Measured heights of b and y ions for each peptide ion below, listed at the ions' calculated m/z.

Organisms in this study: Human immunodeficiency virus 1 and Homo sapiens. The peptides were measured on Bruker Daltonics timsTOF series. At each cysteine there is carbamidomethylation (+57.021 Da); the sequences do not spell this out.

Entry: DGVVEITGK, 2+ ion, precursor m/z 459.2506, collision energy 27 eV
	646.377 1.000 <y6>
	418.266 0.578 <y4>
	547.309 0.578 <y5>
	272.124 0.500 <b3>
	802.467 0.431 <y8>
	305.182 0.388 <y3>
	745.445 0.379 <y7>
	613.319 0.233 <b6>

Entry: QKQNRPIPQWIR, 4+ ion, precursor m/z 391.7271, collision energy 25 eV
	474.282 1.000 <y3>
	288.203 0.690 <y2>
	699.394 0.652 <y5>
	481.780 0.574 <b8++>
	433.254 0.413 <b7++>
	654.370 0.406 <y10++>
	602.341 0.400 <y4>
	385.219 0.394 <b3>
	590.341 0.348 <y9++>
	328.185 0.335 <b5++>
	752.416 0.323 <b6>
	376.712 0.297 <b6++>
	499.262 0.297 <b4>
	350.200 0.290 <y5++>
	655.363 0.226 <b5>
	718.418 0.213 <y11++>
	1090.612 0.213 <b9>
	865.500 0.168 <b7>
	962.553 0.155 <b8>

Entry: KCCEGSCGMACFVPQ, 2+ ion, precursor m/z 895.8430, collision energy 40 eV
	244.129 1.000 <y2>
	578.206 0.234 <b4>
	1301.420 0.223 <b11>
	635.228 0.217 <b5>
	343.198 0.207 <y3>
	1141.389 0.201 <b10>
	1547.557 0.179 <b13>
	1070.352 0.147 <b9>

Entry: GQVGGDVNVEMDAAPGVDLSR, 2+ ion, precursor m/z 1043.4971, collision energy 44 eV
	743.405 1.000 <y7>
	490.262 0.521 <y4>
	342.177 0.361 <b4>
	955.448 0.325 <b10>
	1000.506 0.296 <y10>
	613.294 0.290 <b7>
	375.235 0.243 <y3>
	826.405 0.231 <b9>
	885.479 0.225 <y9>
	1272.552 0.207 <b13>
	514.226 0.189 <b6>
	814.442 0.189 <y8>
	1201.515 0.177 <b12>
	1260.589 0.172 <y12>
	262.151 0.166 <y2>
	1343.590 0.160 <b14>

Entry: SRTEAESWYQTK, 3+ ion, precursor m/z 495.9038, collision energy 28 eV
	244.140 1.000 <b2>
	812.394 0.697 <y6>
	474.231 0.629 <b4>
	474.215 0.562 <b8++>
	699.836 0.562 <y11++>
	506.740 0.483 <y8++>
	674.310 0.472 <b6>
	539.282 0.438 <y4>
	545.268 0.405 <b5>
	248.160 0.382 <y2>
	406.701 0.371 <y6++>
	761.342 0.360 <b7>
	345.188 0.348 <b3>
	941.436 0.326 <y7>
	376.219 0.315 <y3>
	725.362 0.303 <y5>
	947.422 0.292 <b8>

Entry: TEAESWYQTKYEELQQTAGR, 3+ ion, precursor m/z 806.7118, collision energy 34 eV
	330.675 1.000 <y6++>
	1094.519 0.712 <y18++>
	532.284 0.667 <y5>
	694.312 0.545 <b11++>
	303.178 0.515 <y3>
	404.225 0.515 <y4>
	857.923 0.508 <y14++>
	302.135 0.492 <b3>
	704.289 0.492 <b6>
	231.098 0.447 <b2>
	431.177 0.424 <b4>
	597.791 0.417 <y10++>
	661.839 0.386 <y11++>
	773.426 0.386 <y7>
	712.362 0.379 <y12++>
	660.342 0.371 <y6>
	516.259 0.341 <y9++>
	232.140 0.333 <y2>
	902.469 0.303 <y8>
	950.963 0.295 <y15++>
	387.217 0.288 <y7++>
	776.392 0.280 <y13++>
	823.354 0.280 <b13++>
	943.926 0.280 <b15++>
	1031.512 0.280 <y9>
	1224.553 0.280 <b10>
	1059.000 0.265 <y17++>
	1058.479 0.250 <b17++>
	1387.616 0.250 <b11>
	994.479 0.235 <y16++>
	1159.040 0.235 <y19++>
	612.780 0.227 <b10++>
	518.209 0.220 <b5>
	1194.575 0.220 <y10>
	879.896 0.205 <b14++>
	758.833 0.189 <b12++>
	1423.718 0.189 <y12>

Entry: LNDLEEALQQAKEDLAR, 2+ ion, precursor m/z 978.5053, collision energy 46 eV
	714.330 1.000 <b6>
	930.500 0.846 <y8>
	1171.643 0.738 <y10>
	898.452 0.708 <b8>
	785.368 0.692 <b7>
	343.161 0.646 <b3>
	585.288 0.646 <b5>
	1058.559 0.646 <y9>
	359.240 0.615 <y3>
	603.310 0.569 <y5>
	731.405 0.477 <y6>
	1482.743 0.461 <b13>
	802.442 0.415 <y7>
	474.267 0.354 <y4>
	1154.569 0.354 <b10>

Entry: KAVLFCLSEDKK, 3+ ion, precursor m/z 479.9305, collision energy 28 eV
	719.391 1.000 <b6>
	460.257 0.539 <b8++>
	879.424 0.504 <y7>
	513.750 0.487 <y8++>
	1139.577 0.487 <y9>
	606.309 0.469 <y5>
	570.292 0.461 <y9++>
	440.216 0.452 <y7++>
	519.277 0.452 <y4>
	582.292 0.435 <b10++>
	655.345 0.435 <y11++>
	832.475 0.417 <b7>
	412.292 0.383 <b4>
	1026.492 0.365 <y8>
	390.235 0.304 <y3>
	719.393 0.244 <y6>
	559.360 0.226 <b5>

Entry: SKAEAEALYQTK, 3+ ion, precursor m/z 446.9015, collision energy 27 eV
	270.145 1.000 <y4++>
	487.251 0.949 <b5>
	376.219 0.924 <y3>
	652.366 0.848 <y5>
	539.282 0.658 <y4>
	248.160 0.595 <y2>
	800.415 0.557 <b8>
	616.294 0.532 <b6>
	687.331 0.532 <b7>
	723.404 0.519 <y6>
	416.214 0.367 <b4>